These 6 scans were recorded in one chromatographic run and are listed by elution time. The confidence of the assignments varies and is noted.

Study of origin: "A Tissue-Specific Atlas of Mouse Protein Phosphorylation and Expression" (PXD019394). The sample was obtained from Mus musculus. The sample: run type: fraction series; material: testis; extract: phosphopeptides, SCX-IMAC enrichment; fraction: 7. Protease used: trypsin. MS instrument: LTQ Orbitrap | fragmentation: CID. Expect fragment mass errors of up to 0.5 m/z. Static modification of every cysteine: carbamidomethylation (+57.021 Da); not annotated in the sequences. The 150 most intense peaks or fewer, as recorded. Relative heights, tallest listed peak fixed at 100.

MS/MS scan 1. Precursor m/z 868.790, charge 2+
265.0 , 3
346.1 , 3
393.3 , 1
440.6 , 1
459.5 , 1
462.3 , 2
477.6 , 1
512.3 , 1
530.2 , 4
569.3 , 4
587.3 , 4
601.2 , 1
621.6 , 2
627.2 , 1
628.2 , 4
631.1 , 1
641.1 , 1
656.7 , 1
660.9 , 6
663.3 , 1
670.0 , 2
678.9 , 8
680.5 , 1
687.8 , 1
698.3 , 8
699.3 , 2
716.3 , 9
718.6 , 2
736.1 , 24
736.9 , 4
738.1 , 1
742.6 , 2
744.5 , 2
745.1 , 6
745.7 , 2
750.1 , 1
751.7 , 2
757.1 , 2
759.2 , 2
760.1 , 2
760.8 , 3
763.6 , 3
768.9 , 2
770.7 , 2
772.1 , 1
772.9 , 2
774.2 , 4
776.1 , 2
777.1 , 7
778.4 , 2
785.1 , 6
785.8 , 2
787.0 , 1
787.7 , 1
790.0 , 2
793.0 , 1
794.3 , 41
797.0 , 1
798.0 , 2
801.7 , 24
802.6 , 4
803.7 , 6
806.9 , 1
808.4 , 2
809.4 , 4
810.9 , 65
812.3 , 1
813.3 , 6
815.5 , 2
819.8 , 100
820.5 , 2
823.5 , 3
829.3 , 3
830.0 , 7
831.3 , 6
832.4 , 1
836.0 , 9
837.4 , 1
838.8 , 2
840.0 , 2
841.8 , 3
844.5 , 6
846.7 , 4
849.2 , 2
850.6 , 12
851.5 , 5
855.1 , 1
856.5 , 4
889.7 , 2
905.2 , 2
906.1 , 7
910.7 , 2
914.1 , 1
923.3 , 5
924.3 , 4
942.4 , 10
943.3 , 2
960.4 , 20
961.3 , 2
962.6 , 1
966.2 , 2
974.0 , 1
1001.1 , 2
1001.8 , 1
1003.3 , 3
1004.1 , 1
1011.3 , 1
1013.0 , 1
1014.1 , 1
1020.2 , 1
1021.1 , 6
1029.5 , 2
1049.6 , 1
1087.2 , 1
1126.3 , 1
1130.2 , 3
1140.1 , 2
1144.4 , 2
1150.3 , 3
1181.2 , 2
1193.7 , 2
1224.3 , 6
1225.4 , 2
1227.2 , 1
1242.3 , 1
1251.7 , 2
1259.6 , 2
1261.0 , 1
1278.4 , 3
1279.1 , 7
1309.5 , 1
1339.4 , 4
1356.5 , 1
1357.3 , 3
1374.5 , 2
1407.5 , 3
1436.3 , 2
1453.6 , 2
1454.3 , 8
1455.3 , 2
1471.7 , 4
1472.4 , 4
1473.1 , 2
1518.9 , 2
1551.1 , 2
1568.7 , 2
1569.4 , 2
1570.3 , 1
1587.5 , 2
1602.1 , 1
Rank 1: no peptide assigned

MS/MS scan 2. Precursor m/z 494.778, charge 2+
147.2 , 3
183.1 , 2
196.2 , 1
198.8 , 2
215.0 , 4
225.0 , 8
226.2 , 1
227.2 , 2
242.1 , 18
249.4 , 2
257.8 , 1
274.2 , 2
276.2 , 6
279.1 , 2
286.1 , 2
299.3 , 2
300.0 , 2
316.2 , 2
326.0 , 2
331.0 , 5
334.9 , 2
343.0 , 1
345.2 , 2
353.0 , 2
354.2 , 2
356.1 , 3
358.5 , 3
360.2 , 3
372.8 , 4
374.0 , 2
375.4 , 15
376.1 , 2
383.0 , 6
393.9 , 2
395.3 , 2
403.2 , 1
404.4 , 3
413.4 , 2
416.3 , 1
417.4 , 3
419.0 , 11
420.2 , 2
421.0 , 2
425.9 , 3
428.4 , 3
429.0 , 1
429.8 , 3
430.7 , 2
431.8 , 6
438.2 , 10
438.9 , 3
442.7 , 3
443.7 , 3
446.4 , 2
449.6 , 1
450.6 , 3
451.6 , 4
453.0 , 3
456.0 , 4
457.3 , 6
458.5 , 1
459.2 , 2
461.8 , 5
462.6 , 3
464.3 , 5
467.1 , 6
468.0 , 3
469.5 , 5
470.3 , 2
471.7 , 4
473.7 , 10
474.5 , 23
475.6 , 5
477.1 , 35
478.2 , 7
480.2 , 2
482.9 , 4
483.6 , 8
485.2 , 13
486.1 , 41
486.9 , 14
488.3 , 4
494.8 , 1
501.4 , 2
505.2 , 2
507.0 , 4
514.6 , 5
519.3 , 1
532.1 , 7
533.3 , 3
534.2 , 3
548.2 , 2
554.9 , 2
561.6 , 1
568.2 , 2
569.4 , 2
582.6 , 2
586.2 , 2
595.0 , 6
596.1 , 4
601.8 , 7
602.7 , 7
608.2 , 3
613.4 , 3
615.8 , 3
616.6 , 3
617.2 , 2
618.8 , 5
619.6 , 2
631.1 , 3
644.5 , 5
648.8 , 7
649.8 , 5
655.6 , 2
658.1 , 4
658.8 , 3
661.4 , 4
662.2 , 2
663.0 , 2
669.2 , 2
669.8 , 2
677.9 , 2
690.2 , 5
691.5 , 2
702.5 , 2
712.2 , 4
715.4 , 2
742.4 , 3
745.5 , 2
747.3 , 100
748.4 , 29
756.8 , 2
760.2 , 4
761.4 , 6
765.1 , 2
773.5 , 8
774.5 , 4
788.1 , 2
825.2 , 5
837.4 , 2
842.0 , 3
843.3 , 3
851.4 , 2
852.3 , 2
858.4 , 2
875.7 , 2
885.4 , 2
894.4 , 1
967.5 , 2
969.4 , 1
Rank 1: LQGEMVAIK
Reliability: 0.60
Other possibilities: nothing close
Fragment matches: {"147.2": "y1+", "225.0": "b2-NH3+", "242.1": "b2+", "438.2": "y8++", "486.1": "precursor-H2O++", "747.3": "y7+", "748.4": "y7+ 13C"}

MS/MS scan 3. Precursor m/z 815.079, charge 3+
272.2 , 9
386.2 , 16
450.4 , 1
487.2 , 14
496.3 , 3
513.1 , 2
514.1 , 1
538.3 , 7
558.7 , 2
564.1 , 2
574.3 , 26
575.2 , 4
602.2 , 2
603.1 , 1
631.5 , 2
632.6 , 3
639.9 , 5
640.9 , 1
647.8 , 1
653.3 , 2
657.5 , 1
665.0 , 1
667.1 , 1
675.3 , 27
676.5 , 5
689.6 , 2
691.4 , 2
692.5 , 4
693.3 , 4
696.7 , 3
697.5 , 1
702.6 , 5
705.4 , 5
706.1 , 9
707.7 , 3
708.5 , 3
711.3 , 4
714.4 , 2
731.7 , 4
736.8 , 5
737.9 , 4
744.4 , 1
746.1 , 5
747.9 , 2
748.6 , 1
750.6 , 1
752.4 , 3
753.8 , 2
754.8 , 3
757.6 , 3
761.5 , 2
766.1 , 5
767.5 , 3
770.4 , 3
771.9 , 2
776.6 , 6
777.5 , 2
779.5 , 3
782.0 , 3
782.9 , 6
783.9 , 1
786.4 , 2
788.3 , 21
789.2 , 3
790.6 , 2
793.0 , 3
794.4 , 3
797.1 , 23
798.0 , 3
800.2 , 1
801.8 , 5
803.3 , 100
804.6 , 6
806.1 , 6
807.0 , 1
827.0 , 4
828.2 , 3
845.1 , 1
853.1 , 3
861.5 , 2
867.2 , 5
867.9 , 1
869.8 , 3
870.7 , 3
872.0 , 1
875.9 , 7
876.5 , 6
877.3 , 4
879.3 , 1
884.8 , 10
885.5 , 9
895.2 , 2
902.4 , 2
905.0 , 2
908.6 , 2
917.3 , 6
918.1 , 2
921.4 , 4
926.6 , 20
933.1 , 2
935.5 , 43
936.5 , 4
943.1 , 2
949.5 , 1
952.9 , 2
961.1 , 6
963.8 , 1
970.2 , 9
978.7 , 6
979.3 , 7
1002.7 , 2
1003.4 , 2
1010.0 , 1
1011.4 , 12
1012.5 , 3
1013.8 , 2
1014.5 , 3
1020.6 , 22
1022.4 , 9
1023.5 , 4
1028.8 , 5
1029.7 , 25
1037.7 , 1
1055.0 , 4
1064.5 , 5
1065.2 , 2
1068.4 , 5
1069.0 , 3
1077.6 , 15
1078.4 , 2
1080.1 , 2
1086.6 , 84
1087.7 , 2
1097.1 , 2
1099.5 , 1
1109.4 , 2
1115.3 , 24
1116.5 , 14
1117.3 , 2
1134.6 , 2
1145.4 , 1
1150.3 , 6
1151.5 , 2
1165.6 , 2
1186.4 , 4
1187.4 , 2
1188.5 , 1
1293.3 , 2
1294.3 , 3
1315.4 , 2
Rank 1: LTTTGQVTS[Phospho]PVKGASFITSTNPR
Reliability: 0.85
Other possibilities: LTTTGQVT[Phospho]SPVKGASFITSTNPR - 0.10
The peaks do not settle the modification site.
Fragment matches, taking the likeliest candidate: {"272.2": "y2+", "386.2": "y3+", "487.2": "y4+", "574.3": "y5+", "575.2": "y5+ 13C", "639.9": "y12++", "675.3": "y6+", "676.5": "y6+ 13C", "706.1": "b15-H3PO4++", "770.4": "y7-H2O+", "779.5": "b16-H3PO4++", "788.3": "y7+", "789.2": "y7+ 13C", "884.8": "b17++", "921.4": "y17++", "926.6": "b18-H2O++", "935.5": "y8+", "970.2": "b19-H2O++", "1020.6": "b20-H2O++", "1022.4": "y9+", "1023.5": "y9+ 13C", "1029.7": "b20++", "1064.5": "y20++", "1077.6": "b21-H2O++", "1086.6": "b21++", "1115.3": "y21++"}

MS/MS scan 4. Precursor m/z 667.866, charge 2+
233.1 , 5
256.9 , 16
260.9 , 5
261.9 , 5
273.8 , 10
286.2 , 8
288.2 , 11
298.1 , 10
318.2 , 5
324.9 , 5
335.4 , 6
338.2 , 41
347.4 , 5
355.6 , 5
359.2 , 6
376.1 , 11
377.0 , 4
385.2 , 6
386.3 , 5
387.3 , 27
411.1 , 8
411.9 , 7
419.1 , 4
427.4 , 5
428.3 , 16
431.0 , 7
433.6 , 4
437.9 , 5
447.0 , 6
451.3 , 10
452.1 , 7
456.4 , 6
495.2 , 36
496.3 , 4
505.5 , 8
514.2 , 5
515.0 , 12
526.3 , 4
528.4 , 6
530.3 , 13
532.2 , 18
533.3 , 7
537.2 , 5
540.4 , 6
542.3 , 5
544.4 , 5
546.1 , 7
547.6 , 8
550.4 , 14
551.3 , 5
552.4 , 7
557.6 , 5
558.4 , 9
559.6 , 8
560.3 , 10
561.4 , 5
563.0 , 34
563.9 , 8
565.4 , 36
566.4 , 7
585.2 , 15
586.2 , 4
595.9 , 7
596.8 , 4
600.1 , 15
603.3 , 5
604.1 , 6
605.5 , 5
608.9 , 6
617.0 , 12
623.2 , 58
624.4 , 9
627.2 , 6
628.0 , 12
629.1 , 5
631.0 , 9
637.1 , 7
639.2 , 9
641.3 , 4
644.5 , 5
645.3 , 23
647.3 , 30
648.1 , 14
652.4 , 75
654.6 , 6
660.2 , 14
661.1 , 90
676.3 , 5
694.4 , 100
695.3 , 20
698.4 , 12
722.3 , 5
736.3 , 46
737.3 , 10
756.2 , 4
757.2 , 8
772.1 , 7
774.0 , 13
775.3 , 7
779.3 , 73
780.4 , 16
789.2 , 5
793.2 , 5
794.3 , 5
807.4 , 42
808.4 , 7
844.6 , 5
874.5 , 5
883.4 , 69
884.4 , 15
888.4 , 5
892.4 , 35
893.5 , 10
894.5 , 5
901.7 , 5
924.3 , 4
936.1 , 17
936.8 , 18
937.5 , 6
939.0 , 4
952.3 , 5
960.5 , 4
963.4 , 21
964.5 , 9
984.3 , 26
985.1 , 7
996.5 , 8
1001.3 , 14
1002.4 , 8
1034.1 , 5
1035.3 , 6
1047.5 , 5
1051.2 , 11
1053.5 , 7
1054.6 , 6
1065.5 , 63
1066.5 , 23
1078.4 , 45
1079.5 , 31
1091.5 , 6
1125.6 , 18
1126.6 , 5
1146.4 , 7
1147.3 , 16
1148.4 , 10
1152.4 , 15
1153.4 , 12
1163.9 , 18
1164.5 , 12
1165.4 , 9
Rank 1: none found

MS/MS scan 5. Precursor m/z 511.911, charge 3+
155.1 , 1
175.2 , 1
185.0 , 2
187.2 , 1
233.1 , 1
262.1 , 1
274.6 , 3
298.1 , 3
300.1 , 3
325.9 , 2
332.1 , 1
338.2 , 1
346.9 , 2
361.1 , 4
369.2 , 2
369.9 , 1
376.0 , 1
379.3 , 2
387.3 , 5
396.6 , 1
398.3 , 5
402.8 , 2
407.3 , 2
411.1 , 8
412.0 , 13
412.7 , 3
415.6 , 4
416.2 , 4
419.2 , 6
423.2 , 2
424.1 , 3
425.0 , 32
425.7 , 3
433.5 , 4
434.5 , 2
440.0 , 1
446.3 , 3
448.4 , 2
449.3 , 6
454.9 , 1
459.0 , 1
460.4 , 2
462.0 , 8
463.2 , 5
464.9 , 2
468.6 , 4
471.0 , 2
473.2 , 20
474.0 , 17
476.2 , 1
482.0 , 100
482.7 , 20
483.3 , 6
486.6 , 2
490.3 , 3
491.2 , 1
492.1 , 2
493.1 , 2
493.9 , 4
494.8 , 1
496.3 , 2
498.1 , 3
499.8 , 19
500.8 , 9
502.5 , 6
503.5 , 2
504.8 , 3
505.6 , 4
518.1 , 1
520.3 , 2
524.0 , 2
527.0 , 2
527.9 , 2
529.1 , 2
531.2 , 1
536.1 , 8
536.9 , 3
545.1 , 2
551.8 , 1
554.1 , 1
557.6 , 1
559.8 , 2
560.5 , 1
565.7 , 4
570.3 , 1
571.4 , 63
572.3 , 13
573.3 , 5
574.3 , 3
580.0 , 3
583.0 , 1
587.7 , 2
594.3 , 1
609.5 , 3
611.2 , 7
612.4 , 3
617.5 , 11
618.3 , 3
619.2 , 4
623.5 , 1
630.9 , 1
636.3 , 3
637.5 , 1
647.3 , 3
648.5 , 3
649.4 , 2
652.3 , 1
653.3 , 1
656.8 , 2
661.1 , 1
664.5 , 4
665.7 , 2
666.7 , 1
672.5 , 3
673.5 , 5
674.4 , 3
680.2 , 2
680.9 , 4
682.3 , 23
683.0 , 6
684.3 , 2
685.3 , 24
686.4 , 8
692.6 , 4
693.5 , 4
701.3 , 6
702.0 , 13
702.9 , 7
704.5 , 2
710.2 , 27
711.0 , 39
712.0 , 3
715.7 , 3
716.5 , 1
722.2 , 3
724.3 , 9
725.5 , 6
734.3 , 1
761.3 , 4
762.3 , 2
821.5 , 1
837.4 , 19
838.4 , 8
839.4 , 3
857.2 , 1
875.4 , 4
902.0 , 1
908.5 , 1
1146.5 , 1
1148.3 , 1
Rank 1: unknown

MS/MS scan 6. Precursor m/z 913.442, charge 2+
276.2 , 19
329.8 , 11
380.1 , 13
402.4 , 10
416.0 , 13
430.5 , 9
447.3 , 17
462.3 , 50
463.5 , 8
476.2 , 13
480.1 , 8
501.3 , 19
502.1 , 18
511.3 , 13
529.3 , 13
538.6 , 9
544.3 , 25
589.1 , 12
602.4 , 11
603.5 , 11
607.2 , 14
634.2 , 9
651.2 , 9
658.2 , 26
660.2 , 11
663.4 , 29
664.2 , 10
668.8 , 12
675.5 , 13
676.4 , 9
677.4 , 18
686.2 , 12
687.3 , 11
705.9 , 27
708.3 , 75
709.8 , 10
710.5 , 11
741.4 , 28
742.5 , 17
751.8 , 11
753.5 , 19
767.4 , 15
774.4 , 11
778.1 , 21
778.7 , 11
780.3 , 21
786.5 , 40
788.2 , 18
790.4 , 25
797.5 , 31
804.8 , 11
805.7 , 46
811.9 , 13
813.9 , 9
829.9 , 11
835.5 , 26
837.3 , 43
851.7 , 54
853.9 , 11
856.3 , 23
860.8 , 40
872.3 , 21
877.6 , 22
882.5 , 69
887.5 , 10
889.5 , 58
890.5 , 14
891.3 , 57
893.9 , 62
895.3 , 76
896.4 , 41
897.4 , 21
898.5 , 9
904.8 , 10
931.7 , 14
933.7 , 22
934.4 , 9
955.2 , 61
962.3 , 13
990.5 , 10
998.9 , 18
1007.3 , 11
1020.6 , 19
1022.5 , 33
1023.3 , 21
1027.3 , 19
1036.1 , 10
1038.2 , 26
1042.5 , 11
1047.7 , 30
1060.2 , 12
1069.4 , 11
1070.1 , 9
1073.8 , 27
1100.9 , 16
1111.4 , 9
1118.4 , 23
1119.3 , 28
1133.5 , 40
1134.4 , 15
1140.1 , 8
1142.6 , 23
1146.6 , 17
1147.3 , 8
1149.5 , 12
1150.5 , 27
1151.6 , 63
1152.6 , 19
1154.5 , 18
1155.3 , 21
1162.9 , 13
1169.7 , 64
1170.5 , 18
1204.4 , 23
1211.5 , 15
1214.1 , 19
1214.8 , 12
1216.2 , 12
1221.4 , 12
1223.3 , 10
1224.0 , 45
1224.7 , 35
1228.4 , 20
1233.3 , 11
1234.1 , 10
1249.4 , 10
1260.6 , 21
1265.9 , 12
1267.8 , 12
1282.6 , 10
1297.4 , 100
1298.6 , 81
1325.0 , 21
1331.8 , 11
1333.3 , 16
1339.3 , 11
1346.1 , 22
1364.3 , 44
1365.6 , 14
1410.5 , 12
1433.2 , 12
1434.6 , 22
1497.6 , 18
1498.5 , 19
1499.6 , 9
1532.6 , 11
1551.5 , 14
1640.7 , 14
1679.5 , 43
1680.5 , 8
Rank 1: SLQSLFQQWDMSVEK
Reliability: 0.95
Other possibilities: nothing close
Fragment matches: {"276.2": "y2+", "416.0": "b4+", "462.3": "y4+", "529.3": "b5+", "658.2": "b6-H2O+", "705.9": "y11++", "708.3": "y6+", "1022.5": "y8+", "1023.3": "y8+ 13C", "1118.4": "b9+", "1150.5": "y9+", "1297.4": "y10+", "1298.6": "y10+ 13C", "1364.3": "b11+", "1410.5": "y11+", "1434.6": "b12-NH3+", "1497.6": "y12+", "1498.5": "y12+ 13C", "1532.6": "b13-H2O+", "1679.5": "b14+", "1680.5": "b14+ 13C"}